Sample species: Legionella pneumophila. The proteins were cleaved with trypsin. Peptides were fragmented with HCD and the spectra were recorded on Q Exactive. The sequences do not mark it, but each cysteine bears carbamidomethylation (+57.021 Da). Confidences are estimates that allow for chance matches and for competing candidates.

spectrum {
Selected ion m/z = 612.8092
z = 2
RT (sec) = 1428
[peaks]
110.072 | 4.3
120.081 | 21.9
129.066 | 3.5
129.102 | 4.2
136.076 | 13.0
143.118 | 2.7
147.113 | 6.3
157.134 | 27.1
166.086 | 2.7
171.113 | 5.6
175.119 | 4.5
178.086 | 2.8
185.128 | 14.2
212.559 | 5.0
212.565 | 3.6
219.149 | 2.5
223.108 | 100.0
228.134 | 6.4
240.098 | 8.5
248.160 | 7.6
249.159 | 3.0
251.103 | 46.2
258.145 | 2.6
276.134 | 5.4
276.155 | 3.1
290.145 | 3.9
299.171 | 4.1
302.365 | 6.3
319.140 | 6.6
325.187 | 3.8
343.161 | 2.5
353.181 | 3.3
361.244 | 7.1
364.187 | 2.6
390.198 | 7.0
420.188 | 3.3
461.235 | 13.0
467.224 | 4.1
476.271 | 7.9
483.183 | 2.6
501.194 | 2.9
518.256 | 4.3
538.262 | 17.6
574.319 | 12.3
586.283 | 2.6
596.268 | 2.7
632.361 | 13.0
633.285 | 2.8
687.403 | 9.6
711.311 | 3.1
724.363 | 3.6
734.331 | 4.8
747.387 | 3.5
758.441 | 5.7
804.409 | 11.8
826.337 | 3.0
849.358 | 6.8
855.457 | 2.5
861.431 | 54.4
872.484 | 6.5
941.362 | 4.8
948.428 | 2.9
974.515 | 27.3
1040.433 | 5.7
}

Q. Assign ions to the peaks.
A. 147.113 -> y1 +K | 248.160 -> y2 +T | 361.244 -> y3 +I | 476.271 -> y4 +N(+0.98) | 632.361 -> y6 +GV | 747.387 -> y7 +D | 804.409 -> y8 +G | 861.431 -> y9 +G | 974.515 -> y10 +L | 251.103 -> b2 +SY | 364.187 -> b3 +L | 129.102 -> y1-H2O | 223.108 -> a2 | 143.118 -> internal-LG-CO | 171.113 -> internal-LG | 228.134 -> internal-LGG | 343.161 -> internal-LGGD | 136.076 -> imm(Y)

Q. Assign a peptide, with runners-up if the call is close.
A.
1. SYLGGDGVN(+0.98)ITK, probability 0.99

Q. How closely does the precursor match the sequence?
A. A theoretical m/z of 612.8090 puts the error at +0.4 ppm.